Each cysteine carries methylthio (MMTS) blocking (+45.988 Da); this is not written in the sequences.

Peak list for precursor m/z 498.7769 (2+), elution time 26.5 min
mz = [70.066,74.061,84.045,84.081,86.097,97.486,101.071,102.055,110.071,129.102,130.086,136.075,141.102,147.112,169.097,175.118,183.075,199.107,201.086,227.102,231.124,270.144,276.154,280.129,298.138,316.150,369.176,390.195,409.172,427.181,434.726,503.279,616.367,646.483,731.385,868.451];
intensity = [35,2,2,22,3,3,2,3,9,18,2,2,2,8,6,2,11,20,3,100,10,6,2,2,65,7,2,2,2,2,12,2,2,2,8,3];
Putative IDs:
  KHDLINEK - fairly high
PTMs: none
Molecular formula: C43H73N13O14
Mass error: -0.7 ppm
Matched intensity: 25%
Species: Saccharomyces cerevisiae
Measured neutral mass: 995.539 Da
Peaks accounted for: 147.11 -> y1, 276.15 -> y2, 390.20 -> y3, 503.28 -> y4, 616.37 -> y5, 731.39 -> y6, 868.45 -> y7, 434.73 -> y7^2, 129.10 -> y1-18, 130.09 -> y1-17, 84.05 -> immonium E-18, 84.08 -> immonium K-17, 86.10 -> immonium L/I, 102.06 -> immonium E, 110.07 -> immonium H

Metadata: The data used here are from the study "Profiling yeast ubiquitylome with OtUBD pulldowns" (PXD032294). Species of origin: Saccharomyces cerevisiae. The sample: material: whole cell lysate, affinity pulldown eluate; medium: YPD; time: mid-exponential phase. Digestion of the proteins employed trypsin. Analysis was carried out on Q Exactive.